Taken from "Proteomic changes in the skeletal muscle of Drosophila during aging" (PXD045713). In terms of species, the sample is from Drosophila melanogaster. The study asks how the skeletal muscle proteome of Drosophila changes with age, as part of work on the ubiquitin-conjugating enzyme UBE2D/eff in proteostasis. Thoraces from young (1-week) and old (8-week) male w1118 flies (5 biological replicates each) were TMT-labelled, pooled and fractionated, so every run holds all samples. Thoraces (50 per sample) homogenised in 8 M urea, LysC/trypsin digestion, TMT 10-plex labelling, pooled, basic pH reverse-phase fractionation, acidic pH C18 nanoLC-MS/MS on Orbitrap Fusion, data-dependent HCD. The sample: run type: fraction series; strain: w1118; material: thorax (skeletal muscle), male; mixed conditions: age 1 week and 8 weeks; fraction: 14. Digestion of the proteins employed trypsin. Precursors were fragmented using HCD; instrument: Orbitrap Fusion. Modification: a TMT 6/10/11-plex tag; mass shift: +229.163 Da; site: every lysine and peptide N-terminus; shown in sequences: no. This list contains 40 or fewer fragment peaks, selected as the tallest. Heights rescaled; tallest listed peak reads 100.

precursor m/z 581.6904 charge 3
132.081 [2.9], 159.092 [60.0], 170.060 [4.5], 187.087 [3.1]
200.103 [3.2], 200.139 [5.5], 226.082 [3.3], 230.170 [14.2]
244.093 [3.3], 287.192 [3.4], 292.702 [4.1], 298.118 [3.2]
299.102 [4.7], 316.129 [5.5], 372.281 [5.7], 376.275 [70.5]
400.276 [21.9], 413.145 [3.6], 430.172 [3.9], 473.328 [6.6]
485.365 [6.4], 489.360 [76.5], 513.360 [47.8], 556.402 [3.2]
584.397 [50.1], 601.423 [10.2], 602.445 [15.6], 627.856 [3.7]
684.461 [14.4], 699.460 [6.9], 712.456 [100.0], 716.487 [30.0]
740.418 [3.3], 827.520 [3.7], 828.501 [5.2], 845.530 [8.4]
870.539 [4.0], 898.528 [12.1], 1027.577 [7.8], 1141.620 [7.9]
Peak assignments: 376.28: y1 | 489.36: y2 | 602.45: y3 | 716.49: y4 | 845.53: y5 | 287.19: b1 | 400.28: b2 | 513.36: b3 | 584.40: b4 | 712.46: b5 | 898.53: b6 | 1027.58: b7 | 1141.62: b8 | 699.46: y4-NH3 | 827.52: y5-H2O | 828.50: y5-NH3 | 372.28: a2 | 485.37: a3 | 556.40: a4 | 684.46: a5 | 870.54: a6 | 200.10: internal AQ | 226.08: internal EN-H2O | 244.09: internal EN | 298.12: internal WE-H2O | 316.13: internal WE | 430.17: internal WEN | 159.09: imm W | 230.17: whole tag
Best hit: GLIAQWENLIK (prob. 99%)
Mods: only the fixed ones | Elemental formula: C76[13C]8H137N17[15N]2O20 | Theoretical neutral mass: 1742.0496 Da | Precursor error: -0.2 ppm | Backbone bonds with an ion: 10 of 10 | Protein: Meduse (mdu, Q9VYM2) | Residues: 448-458 | Precursor neutral mass: 1742.049 Da | Order taken from the database: none